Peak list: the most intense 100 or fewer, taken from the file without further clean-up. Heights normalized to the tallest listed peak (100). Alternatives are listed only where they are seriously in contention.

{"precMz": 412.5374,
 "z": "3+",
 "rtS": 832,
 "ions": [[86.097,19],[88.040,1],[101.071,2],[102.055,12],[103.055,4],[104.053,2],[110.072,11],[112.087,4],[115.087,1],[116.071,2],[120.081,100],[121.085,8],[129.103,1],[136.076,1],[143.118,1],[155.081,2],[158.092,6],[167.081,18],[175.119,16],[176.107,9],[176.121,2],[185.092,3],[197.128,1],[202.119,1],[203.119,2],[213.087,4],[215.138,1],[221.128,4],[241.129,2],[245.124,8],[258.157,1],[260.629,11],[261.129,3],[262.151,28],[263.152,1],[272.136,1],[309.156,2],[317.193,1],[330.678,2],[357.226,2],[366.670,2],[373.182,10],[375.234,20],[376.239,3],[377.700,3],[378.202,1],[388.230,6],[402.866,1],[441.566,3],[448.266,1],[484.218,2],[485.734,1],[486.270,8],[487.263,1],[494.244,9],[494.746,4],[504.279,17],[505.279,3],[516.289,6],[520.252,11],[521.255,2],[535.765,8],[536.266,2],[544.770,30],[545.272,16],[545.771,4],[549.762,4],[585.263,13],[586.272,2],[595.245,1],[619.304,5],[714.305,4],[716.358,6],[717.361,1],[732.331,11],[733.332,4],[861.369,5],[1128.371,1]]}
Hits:
#1 FTRDPDEISR - high
PTMs: none
Formula: C52H82N16O19
Monoisotopic mass: 1234.5942 Da
Backbone bonds with an ion: 8 of 9
Protein: HATPase superfamily protein (CCNA_01083, A0A0H3C7A1)
Residues: 589-598
Measured neutral mass: 1234.590 Da
Stretches of unproven order: R3-D4
Assignments:
immonium L/I	86.097
immonium D	88.040
immonium E	102.055
immonium R-NH3	112.087
immonium F	120.081
immonium F 13C	121.085
y(1)-NH3	158.092
y(1)	175.119
y(1) 13C	176.121
internal DP-CO	185.092
internal DP	213.087
a(2)	221.128
y(2)-NH3	245.124
internal TR	258.157
b(4)++	260.629
b(4)++ 13C	261.129
y(2)	262.151
y(2) 13C	263.152
internal RD	272.136
b(5)++	309.156
y(3)-H2O	357.226
b(6)++	366.670
internal TRD	373.182
y(3)	375.234
y(3) 13C	376.239
internal RDPD	484.218
y(8)-NH3++	485.734
y(4)-H2O	486.270
y(8)++	494.244
y(8)++ 13C	494.746
y(4)	504.279
y(4) 13C	505.279
b(4)	520.252
b(4) 13C	521.255
y(9)-H2O++	535.765
y(9)-H2O++ 13C	536.266
y(9)++	544.770
y(9)++ 13C	545.272
y(9)++ 13C2	545.771
y(5)	619.304
y(6)	716.358
y(6) 13C	717.361
b(6)	732.331
b(6) 13C	733.332
b(7)	861.369

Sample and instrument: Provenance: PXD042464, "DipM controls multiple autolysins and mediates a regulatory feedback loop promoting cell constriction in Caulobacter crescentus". Sampled organism(s): Caulobacter vibrioides. Recorded for this sample: strain: NA1000 derivative; material: cells; extract: anti-FLAG co-immunoprecipitation after formaldehyde crosslinking. Protease used: trypsin. Fragmentation by HCD; spectra measured on Q Exactive Plus.